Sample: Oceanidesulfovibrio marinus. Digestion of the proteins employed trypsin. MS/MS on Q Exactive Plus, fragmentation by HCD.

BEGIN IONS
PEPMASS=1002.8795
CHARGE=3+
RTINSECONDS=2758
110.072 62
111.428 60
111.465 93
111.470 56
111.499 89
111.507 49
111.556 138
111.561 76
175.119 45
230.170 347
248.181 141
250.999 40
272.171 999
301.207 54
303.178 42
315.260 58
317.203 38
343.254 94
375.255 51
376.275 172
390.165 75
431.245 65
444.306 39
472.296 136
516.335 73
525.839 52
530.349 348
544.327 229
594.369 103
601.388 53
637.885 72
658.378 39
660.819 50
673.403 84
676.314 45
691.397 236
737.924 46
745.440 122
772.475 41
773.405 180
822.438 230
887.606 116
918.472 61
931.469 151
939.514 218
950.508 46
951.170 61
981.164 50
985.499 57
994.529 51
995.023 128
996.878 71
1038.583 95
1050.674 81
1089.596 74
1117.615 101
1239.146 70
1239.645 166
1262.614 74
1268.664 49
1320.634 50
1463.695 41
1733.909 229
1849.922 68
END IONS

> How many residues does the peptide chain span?
20 amino acid residues.

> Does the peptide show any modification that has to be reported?
Yes (a TMT 6/10/11-plex tag on the N-terminus, a TMT 6/10/11-plex tag on K17 and a TMT 6/10/11-plex tag on K20).

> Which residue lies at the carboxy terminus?
That is lysine (K).

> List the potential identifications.
(tmt)-IEWDGTPYEIVEASHYK(tmt)PGK(tmt)
Confidence in the match: confident
Close rivals: n/a

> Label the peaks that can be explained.
y1 376.275
y3 530.349
y4 887.606
y4++ 444.306
y5 1050.674
y5++ 525.839
y6++ 594.369
y7++ 637.885
y8++ 673.403
y9++ 737.924
y14++ 1038.583
y16++ 1117.615
b1 343.254
b2 472.296
b3 658.378
b4 773.405
b6 931.469
b9 1320.634
b17++ 1239.146
a1 315.260
precursor-H2O+++ 996.878
internal PYE 390.165
imm(H) 110.072
tag ion 230.170
b17++ isotope 1239.645

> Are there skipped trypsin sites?
None.